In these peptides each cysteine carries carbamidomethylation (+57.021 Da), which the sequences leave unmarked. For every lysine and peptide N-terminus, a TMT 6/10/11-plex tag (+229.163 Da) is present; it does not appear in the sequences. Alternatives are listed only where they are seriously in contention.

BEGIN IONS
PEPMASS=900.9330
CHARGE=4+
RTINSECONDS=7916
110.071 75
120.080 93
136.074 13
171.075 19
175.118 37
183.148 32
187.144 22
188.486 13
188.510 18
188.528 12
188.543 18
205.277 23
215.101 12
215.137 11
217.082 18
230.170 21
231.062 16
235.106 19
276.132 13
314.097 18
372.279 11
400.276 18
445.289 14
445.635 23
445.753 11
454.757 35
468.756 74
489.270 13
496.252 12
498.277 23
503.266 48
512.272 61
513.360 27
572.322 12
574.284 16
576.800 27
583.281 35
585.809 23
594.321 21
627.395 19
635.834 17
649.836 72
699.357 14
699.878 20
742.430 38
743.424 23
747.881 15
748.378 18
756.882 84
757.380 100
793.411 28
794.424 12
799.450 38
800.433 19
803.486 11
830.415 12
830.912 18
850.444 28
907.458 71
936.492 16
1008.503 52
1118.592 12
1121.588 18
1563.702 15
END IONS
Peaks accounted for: 757.380 [b12++ isotope]; 120.080 [imm F]; 756.882 [b12++]; 110.071 [imm H]; 468.756 [b7++]; 649.836 [b10++]; 907.458 [y9]; 512.272 [b8++]; 1008.503 [y10]; 503.266 [b8-H2O++]; 742.430 [b5]; 799.450 [b6]; 175.118 [y1]; 583.281 [y5]; 850.444 [y8]; 793.411 [y7]; 576.800 [b9-H2O++]; 513.360 [b3]; 743.424 [b5 isotope]; 585.809 [b9++]; 187.144 [internal TL-CO]; 230.170 [cleaved tag]; 627.395 [b4]; 235.106 [internal SF]; 400.276 [b2]; 830.912 [b13++ isotope]; 217.082 [internal DT]; 1121.588 [y11]; 748.378 [b12-NH3++]; 231.062 [internal DD]; 936.492 [b7]; 747.881 [b12-H2O++]; 699.357 [b11++]; 136.074 [imm Y]; 276.132 [internal FQ]; 215.101 [internal VD]; 830.415 [b13++]; 496.252 [y4]; 794.424 [y7 isotope]; 215.137 [internal TL]; 372.279 [a2]
Candidates, best first:
1. GILNN(+0.98)GHSFQVDFVDDTDSSTLTGGPISGTYR: almost certain
Modified residues: deamidation on N5
Formula: C153[13C]4H239N40[15N]O56
Calculated monoisotopic mass: 3599.7219 Da
Taxon: Sparus aurata
Measured neutral mass: 3599.703 Da

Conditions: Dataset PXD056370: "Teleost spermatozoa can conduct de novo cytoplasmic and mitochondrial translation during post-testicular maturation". Organism(s): Sparus aurata. Digestion protease: trypsin. The fragments were produced by HCD.